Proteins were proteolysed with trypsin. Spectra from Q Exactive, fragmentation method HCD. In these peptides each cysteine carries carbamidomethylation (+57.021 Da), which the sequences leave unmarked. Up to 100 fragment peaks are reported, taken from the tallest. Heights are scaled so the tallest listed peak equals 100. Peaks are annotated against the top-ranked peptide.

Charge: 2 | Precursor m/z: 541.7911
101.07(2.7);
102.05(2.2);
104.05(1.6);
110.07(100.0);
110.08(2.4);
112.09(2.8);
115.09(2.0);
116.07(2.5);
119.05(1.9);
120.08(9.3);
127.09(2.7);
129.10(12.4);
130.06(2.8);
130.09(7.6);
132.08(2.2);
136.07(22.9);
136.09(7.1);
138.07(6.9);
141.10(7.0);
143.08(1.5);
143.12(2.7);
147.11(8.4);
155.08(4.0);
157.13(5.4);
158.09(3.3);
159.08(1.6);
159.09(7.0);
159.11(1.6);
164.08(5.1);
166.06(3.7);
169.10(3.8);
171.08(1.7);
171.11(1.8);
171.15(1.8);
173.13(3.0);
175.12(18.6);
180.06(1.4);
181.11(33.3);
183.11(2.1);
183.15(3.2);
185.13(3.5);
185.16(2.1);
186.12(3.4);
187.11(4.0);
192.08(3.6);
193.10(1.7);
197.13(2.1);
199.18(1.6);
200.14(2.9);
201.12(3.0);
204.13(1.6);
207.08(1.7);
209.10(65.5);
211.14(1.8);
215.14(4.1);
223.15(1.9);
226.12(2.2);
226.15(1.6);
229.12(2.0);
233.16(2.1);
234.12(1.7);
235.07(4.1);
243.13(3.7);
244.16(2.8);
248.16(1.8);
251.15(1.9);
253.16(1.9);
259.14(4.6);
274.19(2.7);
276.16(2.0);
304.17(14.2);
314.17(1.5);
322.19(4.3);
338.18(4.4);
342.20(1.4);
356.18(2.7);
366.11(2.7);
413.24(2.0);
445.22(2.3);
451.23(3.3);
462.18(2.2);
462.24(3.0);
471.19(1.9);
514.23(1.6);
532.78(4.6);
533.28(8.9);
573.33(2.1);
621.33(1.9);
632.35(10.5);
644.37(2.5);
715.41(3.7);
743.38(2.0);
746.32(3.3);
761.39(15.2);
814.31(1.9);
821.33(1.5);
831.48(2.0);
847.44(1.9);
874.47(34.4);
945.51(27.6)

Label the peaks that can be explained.
175.12: y1; 276.16: y2; 462.24: y3; 533.28: y4; 632.35: y5; 761.39: y6; 874.47: y7; 945.51: y8; 209.10: b2; 322.19: b3; 451.23: b4; 226.12: b4++; 621.33: b6; 158.09: y1-NH3; 259.14: y2-NH3; 445.22: y3-NH3; 743.38: y6-H2O; 304.17: b3-H2O; 181.11: a2; 532.78: p-H2O++; 143.12: int(VA-CO); 157.13: int(AI-CO); 171.11: int(VA); 185.13: int(AI); 201.12: int(EV-CO); 215.14: int(IE-CO); 229.12: int(EV); 243.13: int(IE); 314.17: int(AIE); 342.20: int(IEV); 413.24: int(AIEV); 102.05: imm. E; 110.07: imm. H; 112.09: imm. R-NH3; 159.09: imm. W

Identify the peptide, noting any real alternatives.
HAIEVAWTR
Posterior probability: 99%

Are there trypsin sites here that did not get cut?
Count: 0.